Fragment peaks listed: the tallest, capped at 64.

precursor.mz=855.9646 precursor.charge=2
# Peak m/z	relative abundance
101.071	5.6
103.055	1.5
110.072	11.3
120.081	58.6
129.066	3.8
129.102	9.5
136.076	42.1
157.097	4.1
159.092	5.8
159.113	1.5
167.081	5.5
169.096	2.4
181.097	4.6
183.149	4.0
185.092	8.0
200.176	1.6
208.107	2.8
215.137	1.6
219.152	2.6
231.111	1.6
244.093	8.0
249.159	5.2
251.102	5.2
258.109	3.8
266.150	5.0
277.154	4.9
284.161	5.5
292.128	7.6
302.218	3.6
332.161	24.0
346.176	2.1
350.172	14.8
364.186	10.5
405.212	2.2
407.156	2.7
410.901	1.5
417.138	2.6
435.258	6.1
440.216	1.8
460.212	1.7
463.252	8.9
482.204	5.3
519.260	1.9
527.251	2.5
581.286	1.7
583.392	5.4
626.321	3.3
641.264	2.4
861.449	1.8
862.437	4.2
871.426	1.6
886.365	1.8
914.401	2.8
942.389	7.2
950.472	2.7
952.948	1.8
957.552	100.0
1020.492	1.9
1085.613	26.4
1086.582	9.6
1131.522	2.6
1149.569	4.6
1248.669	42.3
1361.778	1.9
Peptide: VSYLYQPYNPAILR(me) 40%
Assignments:
302.22 y2 +LR(me)
583.39 y5 +PAI
957.55 y8 +PYN
1085.61 y9 +Q
1248.67 y10 +Y
1361.78 y11 +L
350.17 b3 +VSY
463.25 b4 +L
626.32 b5 +Y
169.10 b2-H2O
332.16 b3-H2O
159.11 a2
435.26 a4
249.16 int(YL-CO)
251.10 int(SY)
277.15 int(YL)
292.13 int(YQ)
346.18 int(SYL-H2O)
364.19 int(SYL)
405.21 int(LYQ)
440.22 int(YLY)
527.25 int(SYLY)
101.07 Q immonium
136.08 Y immonium

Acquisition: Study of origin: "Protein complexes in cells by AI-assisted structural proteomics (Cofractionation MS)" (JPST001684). Source organism: Bacillus subtilis subsp. subtilis str. 168. Sample conditions: strain: 168. Digestion enzyme: trypsin. Analysis was carried out on Q Exactive.